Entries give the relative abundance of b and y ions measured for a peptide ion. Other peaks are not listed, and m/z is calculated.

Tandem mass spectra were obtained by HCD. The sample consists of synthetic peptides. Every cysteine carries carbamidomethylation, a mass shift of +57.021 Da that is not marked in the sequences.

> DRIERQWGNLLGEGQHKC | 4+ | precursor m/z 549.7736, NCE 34
179.048	42	y1
222.605	3	y3^2
307.143	11	y2
315.145	11	y5^2
335.685	1	b5^2
379.666	2	y6^2
385.860	2	b9^3
399.714	1	b6^2
408.177	9	y7^2
444.202	13	y3
464.719	3	y8^2
492.754	3	b7^2
514.262	3	b4
521.265	16	b8^2
572.261	1	y4
578.282	100	y10^2
629.282	12	y5
630.650	1	b16^3
634.828	69	b10^2
670.363	2	b5
673.349	6	b17^3
691.370	12	b11^2
694.353	1	y17^3
719.881	18	b12^2
758.325	3	y6
784.402	7	b13^2
812.913	3	b14^2
815.346	28	y7
876.942	3	b15^2
928.431	2	y8

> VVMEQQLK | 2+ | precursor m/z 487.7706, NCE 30
147.113	3	y1
199.144	28	b2
260.197	2	y2
388.255	5	y3
388.702	5	y6^2
516.314	12	y4
645.357	20	y5
776.397	100	y6
875.466	15	y7

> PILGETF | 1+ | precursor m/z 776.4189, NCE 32
166.086	10	y1
211.144	100	b2
267.134	19	y2
324.228	43	b3
381.250	17	b4
510.292	32	b5
611.340	15	b6

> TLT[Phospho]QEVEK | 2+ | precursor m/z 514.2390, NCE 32
147.113	100	y1
215.139	81	b2
276.155	50	y2
375.224	43	y3
396.153	7	b3
504.266	46	y4
632.325	58	y5
813.339	45	y6

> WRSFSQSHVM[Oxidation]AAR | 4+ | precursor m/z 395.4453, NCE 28
175.119	23	y1
234.123	5	y6^3
246.156	7	y2
282.152	9	y5^2
305.820	2	y8^3
317.193	25	y3
332.664	4	b5^2
334.831	3	y9^3
343.188	11	b2
350.682	23	y6^2
394.198	67	y7^2
430.220	22	b3
458.227	12	y8^2
464.229	43	y4
464.898	100	y12^3
501.743	52	y9^2
558.273	2	b9^2
563.297	37	y5
575.277	2	y10^2
577.288	25	b4
618.793	3	y11^2
664.320	9	b5
667.309	2	b11^2
700.356	9	y6
787.388	12	y7

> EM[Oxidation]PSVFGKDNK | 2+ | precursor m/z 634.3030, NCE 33
147.113	9	y1
261.156	21	y2
277.085	26	b2
376.183	6	y3
447.738	3	y8^2
496.264	42	y9^2
504.278	7	y4
561.299	23	y5
569.782	3	y10^2
708.367	40	y6
807.436	16	y7
894.468	15	y8
991.521	100	y9
1138.556	4	y10

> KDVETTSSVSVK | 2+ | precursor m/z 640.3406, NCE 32
147.113	65	y1
244.129	52	b2
246.181	31	y2
333.213	59	y3
343.198	38	b3
432.282	13	y4
472.240	20	b4
517.754	11	b10^2
519.314	17	y5
573.288	11	b5
606.346	28	y6
674.336	10	b6
707.393	42	y7
761.368	8	b7
808.441	87	y8
848.400	18	b8
937.484	85	y9
947.468	17	b9
1034.500	24	b10
1036.552	79	y10
1133.568	18	b11
1151.579	100	y11

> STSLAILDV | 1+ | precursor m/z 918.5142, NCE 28
189.087	3	b2
233.113	6	y2
276.119	5	b3
346.197	9	y3
389.203	16	b4
459.281	8	y4
460.240	100	b5
530.318	4	y5
573.324	69	b6
686.408	13	b7
730.435	1	y7
801.435	8	b8